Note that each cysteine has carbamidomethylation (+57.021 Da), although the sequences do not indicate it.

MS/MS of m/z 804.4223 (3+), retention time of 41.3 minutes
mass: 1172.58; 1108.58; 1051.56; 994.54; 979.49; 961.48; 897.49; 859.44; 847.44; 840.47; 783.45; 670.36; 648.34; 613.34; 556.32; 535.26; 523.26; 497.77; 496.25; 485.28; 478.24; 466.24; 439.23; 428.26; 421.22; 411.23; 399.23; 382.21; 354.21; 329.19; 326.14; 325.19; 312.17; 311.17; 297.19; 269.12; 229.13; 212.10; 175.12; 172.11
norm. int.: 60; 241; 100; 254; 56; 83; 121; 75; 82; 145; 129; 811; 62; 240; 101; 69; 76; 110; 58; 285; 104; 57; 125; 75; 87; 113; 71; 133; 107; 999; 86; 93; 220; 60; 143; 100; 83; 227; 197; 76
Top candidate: GAAGGLGGPGGLGGPGGLGGPGGLGGAGVPGR
Assignment confidence: fairly confident
Modified residues: none
Calculated mass: 2410.2466 Da
Share of listed intensity explained: 85%
Specificity: one end was not made by the enzyme
Stretches of unproven order: G1-G14, P15-L18, P30-G31
Peak labels: a3 172.11, y1 175.12, internal-GGP 212.10, internal-GGPG 269.12, internal-GVPG 311.17, y3-NH3 312.17, internal-LGGP 325.19, y3 329.19, internal-PGGLG 382.21, y4-NH3 411.23, y4 428.26, internal-PGGLGG 439.23, b7-H2O 466.24, y5 485.28, y12++ 497.77, b8-H2O 523.26, y6 556.32, y7 613.34, y8 670.36, y9 783.45, y10 840.47, b12-H2O 847.44, y11 897.49, b14-H2O 961.48, b14 979.49, y12 994.54, y13 1051.56, y14 1108.58, b17-H2O 1172.58

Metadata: Sample conditions: genotype: wild type. The proteins were cleaved with trypsin. Method used for fragmentation: HCD.